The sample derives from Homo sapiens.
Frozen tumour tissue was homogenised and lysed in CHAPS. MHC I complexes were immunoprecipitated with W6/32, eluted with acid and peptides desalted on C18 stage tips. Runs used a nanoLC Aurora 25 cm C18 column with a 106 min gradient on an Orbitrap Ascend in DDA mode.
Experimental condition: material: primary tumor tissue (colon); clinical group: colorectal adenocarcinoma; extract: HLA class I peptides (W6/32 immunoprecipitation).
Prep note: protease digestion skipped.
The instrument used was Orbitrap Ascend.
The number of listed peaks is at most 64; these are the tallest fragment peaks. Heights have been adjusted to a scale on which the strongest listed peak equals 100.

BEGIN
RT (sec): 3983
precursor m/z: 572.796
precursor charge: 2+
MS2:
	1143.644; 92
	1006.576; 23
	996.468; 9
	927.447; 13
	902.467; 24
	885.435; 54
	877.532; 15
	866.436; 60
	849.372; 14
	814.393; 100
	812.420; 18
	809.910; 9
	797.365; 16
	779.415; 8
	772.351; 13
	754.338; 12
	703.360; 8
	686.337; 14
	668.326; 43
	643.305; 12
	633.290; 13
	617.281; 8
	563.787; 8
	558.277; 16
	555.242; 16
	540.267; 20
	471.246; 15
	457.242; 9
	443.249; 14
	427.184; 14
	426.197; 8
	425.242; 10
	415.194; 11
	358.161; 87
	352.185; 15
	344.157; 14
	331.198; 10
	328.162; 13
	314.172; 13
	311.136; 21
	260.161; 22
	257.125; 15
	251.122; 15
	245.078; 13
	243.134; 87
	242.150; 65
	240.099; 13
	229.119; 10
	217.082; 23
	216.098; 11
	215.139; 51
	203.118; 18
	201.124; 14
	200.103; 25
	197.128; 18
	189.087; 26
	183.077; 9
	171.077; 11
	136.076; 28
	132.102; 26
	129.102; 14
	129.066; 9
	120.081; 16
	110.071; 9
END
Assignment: IEDLSQQAQL (99%)
Modifications: none; Chemical formula: C48H81N13O19; Explained intensity: 59%; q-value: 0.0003; Source protein: Nascent polypeptide-associated complex subunit alpha (NACA, Q13765); Location: 128-137; Organism: Homo sapiens; Residues the ladder does not order: I1-E2
Assignments:
m/z 814.393: b7
m/z 243.134: b2
m/z 358.161: b3
m/z 242.150: y2-H2O
m/z 885.435: b8
m/z 215.139: a2
m/z 668.326: b6-H2O
m/z 132.102: y1
m/z 200.103: internal QA
m/z 902.467: y8
m/z 217.082: internal ED-CO
m/z 260.161: y2
m/z 540.267: b5-H2O
m/z 558.277: b5
m/z 797.365: b7-NH3
m/z 471.246: b4
m/z 257.125: internal QQ
m/z 201.124: internal LS
m/z 443.249: a4
m/z 686.337: b6
m/z 344.157: internal SQQ
m/z 314.172: y3-NH3
m/z 328.162: internal QQA
m/z 245.078: internal ED
m/z 216.098: internal SQ
m/z 415.194: internal SQQA
m/z 331.198: y3
m/z 229.119: internal DL
m/z 996.468: b9-NH3
m/z 457.242: internal LSQQ
m/z 563.787: precursor-H2O²⁺